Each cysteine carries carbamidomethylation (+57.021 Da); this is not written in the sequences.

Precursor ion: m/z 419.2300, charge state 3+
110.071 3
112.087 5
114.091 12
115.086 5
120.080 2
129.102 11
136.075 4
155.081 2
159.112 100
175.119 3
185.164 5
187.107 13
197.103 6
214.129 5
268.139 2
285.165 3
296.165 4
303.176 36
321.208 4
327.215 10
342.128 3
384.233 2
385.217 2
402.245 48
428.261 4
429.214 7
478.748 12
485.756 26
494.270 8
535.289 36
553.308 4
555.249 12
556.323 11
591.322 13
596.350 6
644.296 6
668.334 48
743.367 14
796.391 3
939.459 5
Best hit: SVIGRPEDQRV
Estimated probability: 90%
Molecular formula: C52H90N18O18
Precursor error: +0.1 ppm
Explained intensity: 51%
Bond coverage: 4 of 10
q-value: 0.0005
Species: Bacillus subtilis
Neutral mass: 1254.668 Da
Termini: one end was not made by the enzyme
Peak identities: imm R-NH3 at 112.09, a2 at 159.11, b2 at 187.11, internal GR at 214.13, internal QR at 285.17, internal IGR at 327.22, internal PED at 342.13, y3-H2O at 384.23, y3-NH3 at 385.22, y3 at 402.25, y8++ at 478.75, y9++ at 535.29, y6 at 743.37, y8-NH3 at 939.46

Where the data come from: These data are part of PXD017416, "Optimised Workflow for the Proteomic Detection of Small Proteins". Species: Bacillus subtilis subsp. subtilis str. 168. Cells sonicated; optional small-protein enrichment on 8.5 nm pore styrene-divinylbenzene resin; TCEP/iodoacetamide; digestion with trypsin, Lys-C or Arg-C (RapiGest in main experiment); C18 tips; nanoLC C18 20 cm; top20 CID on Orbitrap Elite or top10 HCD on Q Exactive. Conditions of this sample: strain: 168 trp+; material: cells (intracellular proteins); extract: Lys-C digest; method: Q Exactive, HCD. The protein sample was treated with trypsin for digestion. These are HCD spectra.